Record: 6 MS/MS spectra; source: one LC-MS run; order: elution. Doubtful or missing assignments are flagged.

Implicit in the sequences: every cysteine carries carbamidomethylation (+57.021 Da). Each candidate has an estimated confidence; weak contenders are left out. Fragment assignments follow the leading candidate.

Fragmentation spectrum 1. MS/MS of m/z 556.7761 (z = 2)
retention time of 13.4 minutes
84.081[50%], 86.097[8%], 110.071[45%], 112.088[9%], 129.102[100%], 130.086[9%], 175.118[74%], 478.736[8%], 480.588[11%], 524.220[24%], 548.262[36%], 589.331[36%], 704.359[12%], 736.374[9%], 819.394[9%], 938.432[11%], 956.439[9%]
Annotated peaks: [(175.118, "y1 +R"), (589.331, "y5"), (704.359, "y6 +D"), (819.394, "y7 +D"), (956.439, "y8 +H"), (524.220, "b4"), (736.374, "b6 +LV"), (938.432, "b8 +SD"), (548.262, "p-17^2"), (86.097, "imm L/I"), (110.071, "imm H"), (112.088, "imm R-17")]
Top candidate: RHDDLVSDR
How sure: 99%
Alternative assignments: none in contention
Calculated monoisotopic mass: 1111.5370 Da
Protein match: Uncharacterized protein (DPMN_021205, A0A9D4NLN2)
Residues: 376-384

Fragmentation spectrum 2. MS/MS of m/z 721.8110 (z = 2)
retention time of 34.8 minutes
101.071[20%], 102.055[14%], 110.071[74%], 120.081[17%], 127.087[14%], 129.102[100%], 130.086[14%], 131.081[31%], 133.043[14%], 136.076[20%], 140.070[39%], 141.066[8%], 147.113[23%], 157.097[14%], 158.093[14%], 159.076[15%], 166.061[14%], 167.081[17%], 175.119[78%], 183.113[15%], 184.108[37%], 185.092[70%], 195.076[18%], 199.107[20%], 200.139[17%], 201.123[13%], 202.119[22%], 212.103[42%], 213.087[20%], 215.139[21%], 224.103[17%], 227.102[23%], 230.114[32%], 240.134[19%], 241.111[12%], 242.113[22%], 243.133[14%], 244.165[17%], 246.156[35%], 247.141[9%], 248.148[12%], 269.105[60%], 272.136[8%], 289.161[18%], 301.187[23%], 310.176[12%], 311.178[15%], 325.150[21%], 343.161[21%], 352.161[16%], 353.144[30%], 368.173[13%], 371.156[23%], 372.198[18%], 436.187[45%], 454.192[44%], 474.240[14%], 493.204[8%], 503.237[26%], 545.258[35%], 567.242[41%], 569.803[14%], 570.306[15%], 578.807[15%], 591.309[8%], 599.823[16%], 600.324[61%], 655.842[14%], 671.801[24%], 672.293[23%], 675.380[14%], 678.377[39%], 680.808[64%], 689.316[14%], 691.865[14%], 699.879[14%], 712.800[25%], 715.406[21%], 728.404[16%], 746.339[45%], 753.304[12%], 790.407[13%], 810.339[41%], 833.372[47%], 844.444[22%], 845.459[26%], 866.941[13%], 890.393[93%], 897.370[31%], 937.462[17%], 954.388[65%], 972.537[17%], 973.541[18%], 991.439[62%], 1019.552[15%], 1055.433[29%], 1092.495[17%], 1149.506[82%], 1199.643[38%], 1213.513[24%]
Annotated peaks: [(175.119, "y1 +R"), (289.161, "y2 +N"), (567.242, "y4 +M(+15.99)M"), (753.304, "y5 +W"), (810.339, "y6 +G"), (897.370, "y7 +S"), (954.388, "y8 +G"), (1055.433, "y9 +T"), (1213.513, "y11 +GT"), (230.114, "b2 +QT"), (158.093, "y1-17"), (272.136, "y2-17"), (503.237, "y4-64"), (689.316, "y5-64"), (746.339, "y6-64"), (833.372, "y7-64"), (890.393, "y8-64"), (991.439, "y9-64"), (1092.495, "y10-64"), (1149.506, "y11-64"), (212.103, "b2-18"), (213.087, "b2-17"), (371.156, "b4-17"), (672.293, "b8-18"), (101.071, "a1"), (202.119, "a2"), (712.800, "p-18^2")]
Top candidate: QTGTTGSGWM(+15.99)MNR
How sure: 55%
Alternative assignments: QTGTTGSGWMM(+15.99)NR (confidence 45%)
Protein match: Ras GTPase-activating-like protein IQGAP1 (DPMN_106592, A0A9D4K591)
Residues: 799-811

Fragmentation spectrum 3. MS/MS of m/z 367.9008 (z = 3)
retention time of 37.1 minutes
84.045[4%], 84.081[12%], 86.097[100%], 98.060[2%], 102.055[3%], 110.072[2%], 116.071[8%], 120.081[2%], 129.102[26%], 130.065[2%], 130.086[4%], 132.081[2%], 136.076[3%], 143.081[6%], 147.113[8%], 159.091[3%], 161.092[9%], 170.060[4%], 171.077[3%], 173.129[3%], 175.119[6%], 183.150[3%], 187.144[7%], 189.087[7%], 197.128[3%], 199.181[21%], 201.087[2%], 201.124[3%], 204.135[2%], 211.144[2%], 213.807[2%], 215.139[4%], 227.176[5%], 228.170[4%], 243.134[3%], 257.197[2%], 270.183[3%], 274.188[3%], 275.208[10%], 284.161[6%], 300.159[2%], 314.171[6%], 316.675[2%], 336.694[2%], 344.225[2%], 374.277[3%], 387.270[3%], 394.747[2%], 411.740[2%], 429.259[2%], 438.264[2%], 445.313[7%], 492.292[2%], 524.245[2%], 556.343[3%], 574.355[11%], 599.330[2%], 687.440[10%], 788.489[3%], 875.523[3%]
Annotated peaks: [(147.113, "y1 +K"), (275.208, "y2 +K"), (374.277, "y3 +V"), (445.313, "y4 +A"), (574.355, "y5 +E"), (687.440, "y6 +L"), (344.225, "y6^2"), (788.489, "y7 +T"), (394.747, "y7^2"), (875.523, "y8 +S"), (438.264, "y8^2"), (227.176, "b2 +LL"), (129.102, "y1-18"), (130.086, "y1-17"), (257.197, "y2-18"), (556.343, "y5-18"), (429.259, "y8-18^2"), (199.181, "a2"), (161.092, "int ST-28"), (171.077, "int ST-18"), (173.129, "int LS-28"), (187.144, "int TL-28"), (189.087, "int ST"), (197.128, "int TL-18"), (201.087, "int EA"), (201.124, "int LS"), (215.139, "int TL"), (228.170, "int VK"), (243.134, "int LE"), (314.171, "int LEA"), (84.045, "imm E-18"), (84.081, "imm K-17"), (86.097, "imm L/I"), (102.055, "imm E")]
Top candidate: LLSTLEAVKK
How sure: 99%
Alternative assignments: none in contention
Calculated monoisotopic mass: 1100.6805 Da
Protein match: Protein disulfide-isomerase (DPMN_149511, A0A9D4J4R7)
Residues: 292-301

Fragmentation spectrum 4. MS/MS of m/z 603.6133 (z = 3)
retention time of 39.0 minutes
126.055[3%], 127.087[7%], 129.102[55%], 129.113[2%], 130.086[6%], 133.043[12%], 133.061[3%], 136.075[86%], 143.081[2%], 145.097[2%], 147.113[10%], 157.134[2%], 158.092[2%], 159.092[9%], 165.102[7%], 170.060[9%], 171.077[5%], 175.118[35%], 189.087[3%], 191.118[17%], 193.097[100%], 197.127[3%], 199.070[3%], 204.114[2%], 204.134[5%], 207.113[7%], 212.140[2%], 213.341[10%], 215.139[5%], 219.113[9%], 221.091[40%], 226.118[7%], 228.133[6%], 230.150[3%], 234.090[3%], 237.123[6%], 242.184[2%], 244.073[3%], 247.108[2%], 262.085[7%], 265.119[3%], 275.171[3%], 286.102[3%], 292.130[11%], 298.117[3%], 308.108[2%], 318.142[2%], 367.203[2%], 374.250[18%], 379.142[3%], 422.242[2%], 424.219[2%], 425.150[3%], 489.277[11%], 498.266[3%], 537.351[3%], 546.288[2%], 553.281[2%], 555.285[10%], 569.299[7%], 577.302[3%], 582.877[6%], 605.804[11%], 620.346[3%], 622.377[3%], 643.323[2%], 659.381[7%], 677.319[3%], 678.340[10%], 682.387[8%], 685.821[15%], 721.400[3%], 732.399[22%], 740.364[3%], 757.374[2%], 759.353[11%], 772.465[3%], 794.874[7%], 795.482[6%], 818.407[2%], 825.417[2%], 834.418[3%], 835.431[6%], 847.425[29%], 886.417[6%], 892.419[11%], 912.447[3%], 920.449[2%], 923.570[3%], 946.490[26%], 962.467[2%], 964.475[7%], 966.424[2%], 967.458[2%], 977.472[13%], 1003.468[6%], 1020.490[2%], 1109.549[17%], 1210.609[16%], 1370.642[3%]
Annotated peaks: [(175.118, "y1 +R"), (374.250, "y3 +AK"), (489.277, "y4 +D"), (732.399, "y6 +KD"), (847.425, "y7 +D"), (424.219, "y7^2"), (946.490, "y8 +V"), (1109.549, "y9 +Y"), (555.285, "y9^2"), (1210.609, "y10 +T"), (605.804, "y10^2"), (1370.642, "y11 +C"), (685.821, "y11^2"), (759.353, "y12^2 +F"), (794.874, "y13^2 +A"), (221.091, "b2 +GY"), (292.130, "b3 +A"), (158.092, "y1-17"), (677.319, "y11-17^2"), (193.097, "a2"), (191.118, "int AF-28"), (219.113, "int AF"), (234.090, "int CT-28"), (237.123, "int TY-28"), (244.073, "int CT-18"), (247.108, "int TY-18"), (262.085, "int CT"), (265.119, "int TY"), (308.108, "int FC"), (379.142, "int AFC"), (425.150, "int CTY"), (129.113, "imm R"), (133.043, "imm C(cam)"), (136.075, "imm Y")]
Top candidate: GYAFCTYVDKDDAKR
How sure: 99%
Alternative assignments: none in contention
Calculated monoisotopic mass: 1807.8199 Da
Protein match: RRM domain-containing protein (DPMN_042834, A0A9D4HZ43)
Residues: 201-215

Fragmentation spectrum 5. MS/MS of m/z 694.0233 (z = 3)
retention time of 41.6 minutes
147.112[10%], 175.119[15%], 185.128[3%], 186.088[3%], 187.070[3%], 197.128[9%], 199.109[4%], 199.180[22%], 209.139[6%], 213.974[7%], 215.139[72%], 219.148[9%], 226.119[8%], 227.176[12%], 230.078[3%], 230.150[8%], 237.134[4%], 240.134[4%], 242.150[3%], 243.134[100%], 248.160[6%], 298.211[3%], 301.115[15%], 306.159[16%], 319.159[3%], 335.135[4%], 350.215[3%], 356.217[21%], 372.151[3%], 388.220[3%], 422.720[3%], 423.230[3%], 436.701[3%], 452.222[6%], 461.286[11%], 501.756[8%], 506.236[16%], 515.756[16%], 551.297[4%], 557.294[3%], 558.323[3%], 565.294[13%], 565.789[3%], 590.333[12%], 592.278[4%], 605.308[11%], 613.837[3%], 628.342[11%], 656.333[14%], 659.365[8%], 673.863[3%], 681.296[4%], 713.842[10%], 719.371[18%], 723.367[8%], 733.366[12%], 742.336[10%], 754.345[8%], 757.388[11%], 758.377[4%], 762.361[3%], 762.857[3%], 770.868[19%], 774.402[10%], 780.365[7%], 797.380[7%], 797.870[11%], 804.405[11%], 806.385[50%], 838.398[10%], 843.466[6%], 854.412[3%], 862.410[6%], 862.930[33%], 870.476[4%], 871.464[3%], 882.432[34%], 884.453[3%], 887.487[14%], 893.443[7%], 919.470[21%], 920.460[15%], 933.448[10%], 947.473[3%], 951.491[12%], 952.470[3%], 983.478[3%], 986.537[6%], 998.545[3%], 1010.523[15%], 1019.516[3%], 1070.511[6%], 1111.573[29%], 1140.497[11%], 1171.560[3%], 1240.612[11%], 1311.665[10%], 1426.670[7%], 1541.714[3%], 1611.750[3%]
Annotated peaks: [(147.112, "y1 +K"), (248.160, "y2 +T"), (452.222, "y4 +GM(+15.99)"), (565.294, "y5 +I"), (723.367, "y7 +TG"), (838.398, "y8 +D"), (951.491, "y9 +I"), (187.070, "b2 +AD"), (681.296, "b6"), (780.365, "b7 +V"), (893.443, "b8 +L"), (515.756, "b9^2 +H"), (758.377, "b14^2"), (230.150, "y2-18"), (388.220, "y4-64"), (558.323, "y6-64"), (774.402, "y8-64"), (887.487, "y9-64"), (762.361, "b7-18"), (1111.573, "b10-18")]
Top candidate: ADKDNHVLHVIDTGIGM(+15.99)TK
How sure: 90%
Alternative assignments: none in contention
Calculated monoisotopic mass: 2079.0419 Da
Protein match: Histidine kinase/HSP90-like ATPase domain-containing protein (DPMN_005153, A0A9D4MS56)
Residues: 138-156

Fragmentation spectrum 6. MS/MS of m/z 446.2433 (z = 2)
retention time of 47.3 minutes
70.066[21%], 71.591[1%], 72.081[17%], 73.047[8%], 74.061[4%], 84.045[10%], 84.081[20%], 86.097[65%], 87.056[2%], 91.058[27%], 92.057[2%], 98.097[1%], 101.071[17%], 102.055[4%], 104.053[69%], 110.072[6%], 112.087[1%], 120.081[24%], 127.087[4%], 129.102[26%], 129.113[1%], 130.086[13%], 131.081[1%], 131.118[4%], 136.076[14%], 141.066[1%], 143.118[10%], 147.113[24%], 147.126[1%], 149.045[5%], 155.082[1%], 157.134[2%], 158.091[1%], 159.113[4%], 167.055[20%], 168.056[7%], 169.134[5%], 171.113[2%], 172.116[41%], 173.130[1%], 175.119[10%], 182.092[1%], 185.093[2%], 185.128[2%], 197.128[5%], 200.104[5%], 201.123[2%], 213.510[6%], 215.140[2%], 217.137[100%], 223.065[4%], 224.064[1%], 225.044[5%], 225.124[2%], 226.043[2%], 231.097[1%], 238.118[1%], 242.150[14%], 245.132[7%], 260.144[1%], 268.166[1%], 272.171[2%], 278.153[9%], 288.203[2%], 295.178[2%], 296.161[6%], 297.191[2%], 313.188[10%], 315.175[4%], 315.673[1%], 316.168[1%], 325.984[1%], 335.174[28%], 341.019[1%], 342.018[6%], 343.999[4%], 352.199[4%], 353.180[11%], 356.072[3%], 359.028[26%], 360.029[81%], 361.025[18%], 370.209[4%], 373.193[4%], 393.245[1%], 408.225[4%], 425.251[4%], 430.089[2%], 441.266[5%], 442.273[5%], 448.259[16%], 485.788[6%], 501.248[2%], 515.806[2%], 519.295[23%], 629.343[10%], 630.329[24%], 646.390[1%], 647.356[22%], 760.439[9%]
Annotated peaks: [(147.113, "y1 +K"), (278.153, "y2 +M"), (335.174, "y3 +G"), (448.259, "y4 +L"), (519.295, "y5 +A"), (647.356, "y6 +Q"), (760.439, "y7 +L"), (245.132, "b2 +ML"), (373.193, "b3 +Q"), (129.102, "y1-18"), (130.086, "y1-17"), (260.144, "y2-18"), (630.329, "y6-17"), (217.137, "a2"), (143.118, "int LG-28"), (157.134, "int AL-28"), (171.113, "int LG"), (185.128, "int AL"), (200.104, "int QA"), (242.150, "int LQ"), (313.188, "int LQA"), (370.209, "int QALG"), (84.045, "imm Q-17"), (84.081, "imm K-17"), (86.097, "imm L/I"), (101.071, "imm Q"), (104.053, "imm M")]
Top candidate: MLQALGMK
How sure: 99%
Alternative assignments: none in contention
Calculated monoisotopic mass: 890.4718 Da

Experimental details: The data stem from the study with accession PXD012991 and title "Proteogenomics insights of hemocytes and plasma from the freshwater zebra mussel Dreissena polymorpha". Source organism: Dreissena polymorpha. Protein cleavage by trypsin. The peptides were measured on Q Exactive.